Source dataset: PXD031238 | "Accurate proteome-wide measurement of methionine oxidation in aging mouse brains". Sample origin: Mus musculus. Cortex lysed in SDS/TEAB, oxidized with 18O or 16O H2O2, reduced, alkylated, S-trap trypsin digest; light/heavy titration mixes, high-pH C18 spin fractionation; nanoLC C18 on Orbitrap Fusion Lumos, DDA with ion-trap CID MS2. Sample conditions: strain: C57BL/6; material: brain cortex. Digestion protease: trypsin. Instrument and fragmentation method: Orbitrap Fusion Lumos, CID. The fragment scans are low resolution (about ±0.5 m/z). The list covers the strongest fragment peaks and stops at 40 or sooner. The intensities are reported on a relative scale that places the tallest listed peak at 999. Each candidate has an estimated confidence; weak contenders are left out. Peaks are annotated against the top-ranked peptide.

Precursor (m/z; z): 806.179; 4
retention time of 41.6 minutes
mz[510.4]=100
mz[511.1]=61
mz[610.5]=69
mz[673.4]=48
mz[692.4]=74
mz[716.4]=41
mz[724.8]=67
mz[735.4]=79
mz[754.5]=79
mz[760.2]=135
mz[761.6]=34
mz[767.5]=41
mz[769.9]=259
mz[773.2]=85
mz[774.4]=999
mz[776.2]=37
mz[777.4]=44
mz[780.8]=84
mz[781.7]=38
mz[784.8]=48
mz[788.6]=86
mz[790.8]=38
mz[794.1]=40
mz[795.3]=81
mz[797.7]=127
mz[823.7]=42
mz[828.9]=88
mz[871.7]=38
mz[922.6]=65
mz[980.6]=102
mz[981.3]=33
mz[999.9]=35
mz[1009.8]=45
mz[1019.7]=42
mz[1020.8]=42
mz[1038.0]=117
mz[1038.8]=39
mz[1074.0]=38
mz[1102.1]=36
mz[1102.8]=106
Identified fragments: none made
Potential peptides: no reliable match
Precursor neutral mass: 3220.687 Da